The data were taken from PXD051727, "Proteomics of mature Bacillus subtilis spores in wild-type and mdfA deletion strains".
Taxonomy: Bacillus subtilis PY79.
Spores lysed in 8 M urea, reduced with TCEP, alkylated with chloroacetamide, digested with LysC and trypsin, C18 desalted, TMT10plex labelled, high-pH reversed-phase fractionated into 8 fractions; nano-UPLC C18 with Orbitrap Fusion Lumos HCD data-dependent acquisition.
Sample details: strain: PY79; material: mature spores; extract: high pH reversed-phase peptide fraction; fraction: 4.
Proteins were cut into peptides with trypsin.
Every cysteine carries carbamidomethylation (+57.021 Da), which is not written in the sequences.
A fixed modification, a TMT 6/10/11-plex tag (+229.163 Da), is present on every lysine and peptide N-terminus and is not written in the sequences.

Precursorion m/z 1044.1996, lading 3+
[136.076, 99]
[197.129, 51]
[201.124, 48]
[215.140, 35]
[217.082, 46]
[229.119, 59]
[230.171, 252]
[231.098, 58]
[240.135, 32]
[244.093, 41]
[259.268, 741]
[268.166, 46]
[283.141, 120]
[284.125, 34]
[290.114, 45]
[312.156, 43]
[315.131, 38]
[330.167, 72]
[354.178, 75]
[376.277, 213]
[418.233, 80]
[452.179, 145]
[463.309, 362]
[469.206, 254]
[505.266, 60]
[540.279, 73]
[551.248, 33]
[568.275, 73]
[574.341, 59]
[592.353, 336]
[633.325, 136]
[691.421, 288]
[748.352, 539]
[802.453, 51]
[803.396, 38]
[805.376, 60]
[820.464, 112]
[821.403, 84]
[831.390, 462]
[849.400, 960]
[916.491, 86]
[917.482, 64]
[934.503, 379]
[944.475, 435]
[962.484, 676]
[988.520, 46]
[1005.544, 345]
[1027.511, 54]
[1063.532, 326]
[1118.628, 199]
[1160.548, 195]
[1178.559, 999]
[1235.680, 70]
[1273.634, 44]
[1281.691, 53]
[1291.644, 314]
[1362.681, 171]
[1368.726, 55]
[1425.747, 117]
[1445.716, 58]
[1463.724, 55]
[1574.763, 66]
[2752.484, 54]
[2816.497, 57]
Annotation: 1178.559 [b9+] | 849.400 [b6+] | 962.484 [b7+] | 748.352 [b5+] | 831.390 [b6-H2O+] | 944.475 [b7-H2O+] | 934.503 [y6+] | 463.309 [y2+] | 1005.544 [y7+] | 592.353 [y3+] | 1063.532 [b8+] | 1291.644 [b10+] | 691.421 [y4+] | 230.171 [whole tag] | 376.277 [y1+] | 1118.628 [y8+] | 1160.548 [b9-H2O+] | 1362.681 [b11+] | 633.325 [b4+] | 1425.747 [y11+] | 820.464 [y5+] | 136.076 [imm. Y] | 916.491 [y6-H2O+] | 821.403 [a6+] | 418.233 [b2+] | 330.167 [internal-DTI] | 1574.763 [b13-H2O+] | 917.482 [y6-NH3+] | 505.266 [b3+] | 229.119 [internal-DL] | 574.341 [y3-H2O+] | 231.098 [internal-TE] | 1445.716 [b12-H2O+] | 1463.724 [b12+] | 1368.726 [y10+] | 1281.691 [y9+] | 197.129 [internal-TI-H2O] | 802.453 [y5-H2O+] | 201.124 [internal-DL-CO] | 988.520 [y7-NH3+] | 217.082 [internal-DT] | 1273.634 [b10-H2O+] | 312.156 [internal-DTI-H2O] | 244.093 [internal-QD] | 315.131 [internal-ANE] | 215.140 [internal-TI]
Ranking:
#1 GMSQDTITDLATEIGSYLANEVESK [99%]
Mods: only the fixed ones; Elemental formula: C128[13C]8H222N30[15N]2O49S; Error: -0.8 ppm; Intensity explained: 82%; Bond coverage: 22 of 24; Source protein: Uncharacterized protein YmfJ (ymfJ, O31768); Species: Bacillus subtilis; Observed mass: 3129.577 Da; Order taken from the database: G1-M2, E13-I14